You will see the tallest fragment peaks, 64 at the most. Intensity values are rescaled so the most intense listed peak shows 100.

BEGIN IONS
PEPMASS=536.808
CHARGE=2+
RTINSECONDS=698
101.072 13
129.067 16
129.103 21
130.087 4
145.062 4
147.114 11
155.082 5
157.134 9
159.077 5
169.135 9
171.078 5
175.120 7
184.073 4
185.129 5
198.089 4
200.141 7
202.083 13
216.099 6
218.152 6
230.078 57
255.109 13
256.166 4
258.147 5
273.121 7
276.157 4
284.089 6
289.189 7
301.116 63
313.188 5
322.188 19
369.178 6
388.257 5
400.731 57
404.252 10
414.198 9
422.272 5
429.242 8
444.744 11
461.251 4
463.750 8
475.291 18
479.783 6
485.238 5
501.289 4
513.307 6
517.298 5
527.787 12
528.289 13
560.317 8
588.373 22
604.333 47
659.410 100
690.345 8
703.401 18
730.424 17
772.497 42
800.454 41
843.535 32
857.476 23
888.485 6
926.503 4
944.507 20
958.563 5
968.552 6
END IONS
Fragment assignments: [(147.114, "y(1) +K"), (276.157, "y(2) +E"), (404.252, "y(3) +K"), (475.291, "y(4) +A"), (588.373, "y(5) +L"), (659.410, "y(6) +A"), (772.497, "y(7) +I"), (843.535, "y(8) +A"), (422.272, "y(8)(2+)"), (958.563, "y(9) +D"), (479.783, "y(9)(2+)"), (230.078, "b(2) +ND"), (301.116, "b(3) +A"), (414.198, "b(4) +I"), (485.238, "b(5) +A"), (926.503, "b(9)"), (463.750, "b(9)(2+)"), (129.103, "y(1)-H2O"), (130.087, "y(1)-NH3"), (258.147, "y(2)-H2O"), (284.089, "b(3)-NH3"), (202.083, "a(2)"), (273.121, "a(3)"), (528.289, "p-NH3(2+)"), (157.134, "int AI-CO"), (185.129, "int AI"), (200.141, "int AK"), (256.166, "int AIA")]
Best candidate: NDAIALAKEK 0.99
Modified residues: none
Chemical formula: C46H81N13O16
Intensity explained: 53%
Backbone bonds with an ion: 9 of 9
Protein: Translation initiation factor IF-3 (infC, Q728R6)
Location: 37-46
Species: Nitratidesulfovibrio vulgaris
Order not fixed by the main ion series: none
Looks chimeric with: GASGPVSEVAAK, 2+, precursor 536.79. Ions: b(2) 129.067, b(3) 216.099, y(2) 218.152, y(3) 289.189, y(4) 388.257, y(5) 517.298, y(6) 604.333, y(7) 703.401, y(8) 800.454, y(9) 857.476, y(10) 944.507

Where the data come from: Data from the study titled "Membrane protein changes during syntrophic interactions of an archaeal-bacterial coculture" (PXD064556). Species listed for the study: Nitratidesulfovibrio vulgaris str. Hildenborough and Methanococcus maripaludis S2. Recorded for this sample: material: whole cells; medium: CCMA medium, anaerobic, 37 °C; time: stationary phase. The sample was digested using trypsin. Fragment spectra were generated by HCD and measured on Orbitrap Exploris 480.